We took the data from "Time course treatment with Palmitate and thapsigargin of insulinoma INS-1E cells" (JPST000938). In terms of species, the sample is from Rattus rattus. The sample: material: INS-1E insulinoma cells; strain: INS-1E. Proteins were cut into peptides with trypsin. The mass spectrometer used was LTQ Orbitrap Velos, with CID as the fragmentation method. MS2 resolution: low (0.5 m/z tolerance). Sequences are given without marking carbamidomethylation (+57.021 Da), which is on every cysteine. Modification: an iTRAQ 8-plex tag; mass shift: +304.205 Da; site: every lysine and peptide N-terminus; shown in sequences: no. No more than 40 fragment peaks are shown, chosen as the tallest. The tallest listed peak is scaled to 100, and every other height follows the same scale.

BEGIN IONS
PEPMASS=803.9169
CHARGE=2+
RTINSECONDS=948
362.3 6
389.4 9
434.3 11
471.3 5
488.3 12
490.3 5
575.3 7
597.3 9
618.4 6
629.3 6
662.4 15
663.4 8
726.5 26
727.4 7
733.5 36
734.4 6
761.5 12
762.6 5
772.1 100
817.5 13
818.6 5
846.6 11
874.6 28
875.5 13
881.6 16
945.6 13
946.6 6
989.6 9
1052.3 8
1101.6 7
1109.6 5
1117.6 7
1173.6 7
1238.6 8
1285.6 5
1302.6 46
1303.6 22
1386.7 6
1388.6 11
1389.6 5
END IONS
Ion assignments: y4 (488.3) | y5 (575.3) | y6 (662.4) | y7 (761.5) | y8 (874.6) | y9 (989.6) | y10 (1117.6) | b1 (362.3) | b2 (490.3) | b3 (618.4) | b4 (733.5) | b5 (846.6) | b6 (945.6) | y4-17 (471.3) | b8-18 (1101.6) | b10-18 (1285.6) | y6 isotope (663.4) | b4 isotope (734.4) | y7 isotope (762.6) | y8 isotope (875.5) | b6 isotope (946.6)
First choice: GQQDIVSSPSER
Chance of being right: 99%
Mods: only the fixed ones
Molecular formula: C59[13C]7H111N20[15N]O25
Intensity explained: 41%
Observed mass: 1605.819 Da
Residues whose order the peaks leave open: P9-R12